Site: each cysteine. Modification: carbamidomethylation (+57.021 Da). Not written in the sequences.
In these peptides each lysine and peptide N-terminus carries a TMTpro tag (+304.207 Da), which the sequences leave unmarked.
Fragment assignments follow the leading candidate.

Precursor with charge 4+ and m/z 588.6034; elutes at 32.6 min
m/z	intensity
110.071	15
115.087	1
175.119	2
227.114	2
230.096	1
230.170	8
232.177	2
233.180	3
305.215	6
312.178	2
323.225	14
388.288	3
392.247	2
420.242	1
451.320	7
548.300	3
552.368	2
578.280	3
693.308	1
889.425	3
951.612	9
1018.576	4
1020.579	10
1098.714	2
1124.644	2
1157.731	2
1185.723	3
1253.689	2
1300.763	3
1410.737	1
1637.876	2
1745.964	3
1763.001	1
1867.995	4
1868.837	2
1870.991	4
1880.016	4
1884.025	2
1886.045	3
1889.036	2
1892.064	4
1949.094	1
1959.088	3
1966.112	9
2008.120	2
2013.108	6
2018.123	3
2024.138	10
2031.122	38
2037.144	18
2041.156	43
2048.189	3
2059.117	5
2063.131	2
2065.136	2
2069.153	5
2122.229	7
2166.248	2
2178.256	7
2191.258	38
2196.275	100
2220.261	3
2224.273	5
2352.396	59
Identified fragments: 305.215 = intact tag | 451.320 = y_1 | 1098.714 = y_4 | 1124.644 = b_4 | 1253.689 = b_5 | 1884.025 = b_8-NH3
Possible peptides:
* EKEEESQKK (strong, 90%)
Mods: only the fixed ones; Calculated monoisotopic mass: 2350.3850 Da; Bond coverage: 3 of 8; Stretches of unproven order: E1-E4, S6-K8

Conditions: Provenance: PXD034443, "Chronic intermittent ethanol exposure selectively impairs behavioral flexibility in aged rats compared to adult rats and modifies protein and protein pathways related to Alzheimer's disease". Organism: Rattus norvegicus. Experimental condition: material: hippocampus; time: young adult (8 weeks old at start); tmt mix: ethanol gavage and water gavage rats; fraction: 1. The peptides result from digestion with trypsin. Mass spectrometer: Q Exactive HF.